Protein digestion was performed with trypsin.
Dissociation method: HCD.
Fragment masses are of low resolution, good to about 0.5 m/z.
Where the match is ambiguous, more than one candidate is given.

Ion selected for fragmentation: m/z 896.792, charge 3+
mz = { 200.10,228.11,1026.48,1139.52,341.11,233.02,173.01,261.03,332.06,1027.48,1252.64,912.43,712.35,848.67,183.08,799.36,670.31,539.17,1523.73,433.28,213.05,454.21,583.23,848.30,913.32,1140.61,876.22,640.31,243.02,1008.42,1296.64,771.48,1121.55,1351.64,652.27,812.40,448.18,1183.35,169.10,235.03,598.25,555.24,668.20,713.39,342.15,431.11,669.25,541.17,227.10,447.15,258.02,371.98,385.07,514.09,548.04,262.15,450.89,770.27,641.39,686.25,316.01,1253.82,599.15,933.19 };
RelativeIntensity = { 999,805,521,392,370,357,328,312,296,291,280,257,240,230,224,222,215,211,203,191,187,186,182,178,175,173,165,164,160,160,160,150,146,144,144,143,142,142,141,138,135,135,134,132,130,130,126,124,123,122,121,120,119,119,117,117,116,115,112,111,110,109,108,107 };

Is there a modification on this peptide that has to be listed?
No modification to report.

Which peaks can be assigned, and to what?
b2 at 228.11, b3 at 341.11, b4 at 454.21, b5 at 583.23, b6 at 712.35, b9 at 1026.48, b10 at 1139.52, b11 at 1252.64, b12 at 1351.64, b14 at 1523.73, b15++ at 812.40, y2-H2O at 173.01, b9-H2O at 1008.42, b10-H2O at 1121.55, a2 at 200.10, a5 at 555.24, b6 iso1 at 713.39, b9 iso1 at 1027.48, b10 iso1 at 1140.61, b11 iso1 at 1253.82

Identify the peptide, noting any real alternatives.
NIILEEGKEILVGDVGQTVDDPYAT
Certainty: 0.99

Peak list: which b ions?
b2, b3, b4, b5, b6, b9, b10, b11, b12, b14 and b15.

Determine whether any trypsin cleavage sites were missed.
Missed cleavages: 1; C-terminal to K8.

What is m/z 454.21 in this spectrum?
The annotation at m/z 454.21 is b4, which stands for the first 4 residues (NIIL), charge 1+.